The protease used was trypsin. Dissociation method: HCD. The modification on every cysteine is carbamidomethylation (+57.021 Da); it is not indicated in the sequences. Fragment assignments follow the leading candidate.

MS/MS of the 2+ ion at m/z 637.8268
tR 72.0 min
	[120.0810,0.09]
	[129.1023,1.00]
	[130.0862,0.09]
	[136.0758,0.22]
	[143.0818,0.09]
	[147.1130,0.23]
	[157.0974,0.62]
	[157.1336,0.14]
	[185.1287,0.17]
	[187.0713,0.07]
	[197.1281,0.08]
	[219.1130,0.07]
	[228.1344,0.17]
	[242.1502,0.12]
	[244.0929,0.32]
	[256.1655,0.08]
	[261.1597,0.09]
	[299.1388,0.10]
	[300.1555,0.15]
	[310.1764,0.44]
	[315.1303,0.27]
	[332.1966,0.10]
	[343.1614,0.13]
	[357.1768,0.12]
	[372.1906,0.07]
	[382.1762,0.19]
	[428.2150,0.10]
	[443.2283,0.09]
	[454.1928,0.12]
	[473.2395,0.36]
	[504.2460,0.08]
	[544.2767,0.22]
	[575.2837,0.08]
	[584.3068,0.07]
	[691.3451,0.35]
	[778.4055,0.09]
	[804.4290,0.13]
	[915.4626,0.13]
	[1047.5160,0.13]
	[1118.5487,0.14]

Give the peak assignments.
{"120.0810": "imm. F", "129.1023": "a1", "130.0862": "y1-NH3", "136.0758": "imm. Y", "147.1130": "y1", "157.0974": "b1", "187.0713": "int AD", "219.1130": "int FA", "228.1344": "b2", "242.1502": "int QI", "244.0929": "int DQ", "261.1597": "int IF", "310.1764": "y2", "315.1303": "int ADQ", "332.1966": "int IFA", "343.1614": "b3", "357.1768": "int DQI", "382.1762": "int FAY", "428.2150": "int ADQI", "454.1928": "b4-NH3", "473.2395": "y3", "504.2460": "int DQIF", "544.2767": "y4", "584.3068": "b5", "691.3451": "y5", "804.4290": "y6", "915.4626": "y7-NH3", "1047.5160": "y8", "1118.5487": "y9"}

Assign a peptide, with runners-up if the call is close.
[Carbamyl]-LADQIFAYYK
Estimated confidence: 99%

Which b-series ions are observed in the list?
b1, b2, b3 and b5.